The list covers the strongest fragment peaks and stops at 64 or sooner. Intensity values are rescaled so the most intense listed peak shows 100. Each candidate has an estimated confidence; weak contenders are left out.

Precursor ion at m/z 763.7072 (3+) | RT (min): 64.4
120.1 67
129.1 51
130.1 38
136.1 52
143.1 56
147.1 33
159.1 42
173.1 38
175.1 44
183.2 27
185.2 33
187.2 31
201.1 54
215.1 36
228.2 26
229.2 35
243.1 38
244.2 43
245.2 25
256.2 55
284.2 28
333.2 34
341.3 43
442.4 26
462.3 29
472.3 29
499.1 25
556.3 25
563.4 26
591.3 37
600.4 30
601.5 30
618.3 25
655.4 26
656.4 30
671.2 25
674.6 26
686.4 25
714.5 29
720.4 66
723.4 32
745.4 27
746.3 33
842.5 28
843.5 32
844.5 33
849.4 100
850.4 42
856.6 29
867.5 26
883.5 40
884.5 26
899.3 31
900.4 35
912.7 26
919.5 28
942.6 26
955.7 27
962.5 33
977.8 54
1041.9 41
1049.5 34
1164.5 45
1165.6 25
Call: (cam)-LLKEINDLEDSLEEEESAR (prob. 50%)
Measured neutral mass: 2288.100 Da
Matched peaks: a1 143.1 | y1 175.1 | y2-H2O 228.2 | a2 256.2 | b2 284.2 | y3 333.2 | b7^2+ 442.4 | y4 462.3 | b8^2+ 499.1 | b9^2+ 563.4 | y5 591.3 | b11-H2O^2+ 655.4 | y6 720.4 | y7 849.4 | y7 13C 850.4 | b7 883.5 | b7 13C 884.5 | y8 962.5 | y9 1049.5 | y10 1164.5 | y10 13C 1165.6

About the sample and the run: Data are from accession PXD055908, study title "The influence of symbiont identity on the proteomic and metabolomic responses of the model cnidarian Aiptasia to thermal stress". The origin of the sample is Exaiptasia diaphana. Experimental condition: material: host tissue fraction (symbionts removed). The proteins were cleaved with trypsin. Acquisition: HCD on Orbitrap Fusion Lumos. The fragment scans are low resolution (about ±0.5 m/z).